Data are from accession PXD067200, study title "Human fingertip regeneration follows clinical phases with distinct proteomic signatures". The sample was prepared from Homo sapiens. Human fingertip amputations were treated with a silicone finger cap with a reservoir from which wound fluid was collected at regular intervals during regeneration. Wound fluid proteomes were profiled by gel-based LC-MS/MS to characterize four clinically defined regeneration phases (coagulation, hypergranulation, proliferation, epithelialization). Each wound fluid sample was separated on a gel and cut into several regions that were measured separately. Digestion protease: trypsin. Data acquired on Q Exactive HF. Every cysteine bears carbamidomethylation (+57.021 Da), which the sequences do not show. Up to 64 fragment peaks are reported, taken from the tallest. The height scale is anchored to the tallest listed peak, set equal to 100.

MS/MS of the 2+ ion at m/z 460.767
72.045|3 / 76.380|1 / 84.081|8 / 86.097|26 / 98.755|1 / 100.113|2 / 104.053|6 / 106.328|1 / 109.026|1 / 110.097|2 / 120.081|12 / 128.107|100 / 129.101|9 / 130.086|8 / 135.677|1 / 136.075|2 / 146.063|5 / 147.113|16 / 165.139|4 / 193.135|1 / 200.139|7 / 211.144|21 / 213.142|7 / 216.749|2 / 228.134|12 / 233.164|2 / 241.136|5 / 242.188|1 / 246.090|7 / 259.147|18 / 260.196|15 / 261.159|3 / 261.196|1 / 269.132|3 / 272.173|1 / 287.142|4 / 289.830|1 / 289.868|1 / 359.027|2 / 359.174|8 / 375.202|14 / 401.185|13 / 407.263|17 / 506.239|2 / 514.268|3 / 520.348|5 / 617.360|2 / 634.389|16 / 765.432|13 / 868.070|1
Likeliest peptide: (ac)-LMNIFLK
Estimated probability: 90%
Chemical formula: C44H73N9O10S
Theoretical neutral mass: 919.5201 Da
Share of listed intensity explained: 83%
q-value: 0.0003
From protein: Complement C3 (C3, P01024)
Location: 790-796
Neutral mass: 919.519 Da
Residues whose order the peaks leave open: none
Peak identities: 84.081 is imm K-NH3, 86.097 is imm L/I, 104.053 is imm M, 120.081 is imm F, 128.107 is a1, 129.101 is y1-H2O, 130.086 is y1-NH3, 147.113 is y1, 200.139 is NI-CO internal, 228.134 is NI internal, 233.164 is IF-CO internal, 246.090 is MN internal, 259.147 is a2, 260.196 is y2, 261.159 is IF internal, 269.132 is b2-H2O, 287.142 is b2, 359.174 is MNI internal, 375.202 is NIF internal, 401.185 is b3, 407.263 is y3, 506.239 is MNIF internal, 514.268 is b4, 520.348 is y4, 617.360 is y5-NH3, 634.389 is y5, 765.432 is y6